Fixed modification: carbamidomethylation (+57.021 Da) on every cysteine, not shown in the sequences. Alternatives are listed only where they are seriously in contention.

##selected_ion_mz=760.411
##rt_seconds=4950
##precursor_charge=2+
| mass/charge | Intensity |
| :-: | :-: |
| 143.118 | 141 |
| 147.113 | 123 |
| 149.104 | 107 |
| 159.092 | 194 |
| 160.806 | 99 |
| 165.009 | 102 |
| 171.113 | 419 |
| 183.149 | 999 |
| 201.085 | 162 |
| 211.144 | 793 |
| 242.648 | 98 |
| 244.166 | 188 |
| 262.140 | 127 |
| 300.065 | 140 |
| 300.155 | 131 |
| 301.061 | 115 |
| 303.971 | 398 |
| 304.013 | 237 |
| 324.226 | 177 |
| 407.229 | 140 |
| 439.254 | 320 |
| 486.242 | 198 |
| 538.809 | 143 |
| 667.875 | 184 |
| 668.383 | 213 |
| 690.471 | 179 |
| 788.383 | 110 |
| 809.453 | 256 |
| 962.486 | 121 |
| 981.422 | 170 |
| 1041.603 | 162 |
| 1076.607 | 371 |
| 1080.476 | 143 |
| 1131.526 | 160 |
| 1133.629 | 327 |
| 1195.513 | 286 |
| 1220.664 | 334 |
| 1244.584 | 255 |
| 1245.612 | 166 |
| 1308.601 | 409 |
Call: VAESGPGLAFIAYPK
Certainty: 0.99
Mods: none; Elemental formula: C72H110N16O20; Monoisotopic mass: 1518.8082 Da; Intensity explained: 27%
Fragment matches: y1 (147.113), y2 (244.166), y3 (407.229), y7 (809.453), y10 (1076.607), y10^2 (538.809), y11 (1133.629), y12 (1220.664), b2 (171.113), b3 (300.155), a2 (143.118)

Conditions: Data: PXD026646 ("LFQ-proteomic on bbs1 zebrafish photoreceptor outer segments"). organism=Danio rerio. Study of the role of Bbs1/BBSome in zebrafish photoreceptor outer segment protein composition. Outer segments were mechanically isolated and sucrose-gradient enriched from adult (5 month) zygotic bbs1 mutants and wild-type sibling controls (4 pooled samples each) and analysed by label-free quantitative proteomics. Sample details: material: photoreceptor outer segments (retina); genotype: bbs1 knockout; time: adult, 5 months; extract: sucrose gradient enriched outer segments. Digestion enzyme: trypsin. Instrument: Q Exactive HF; fragmentation: HCD.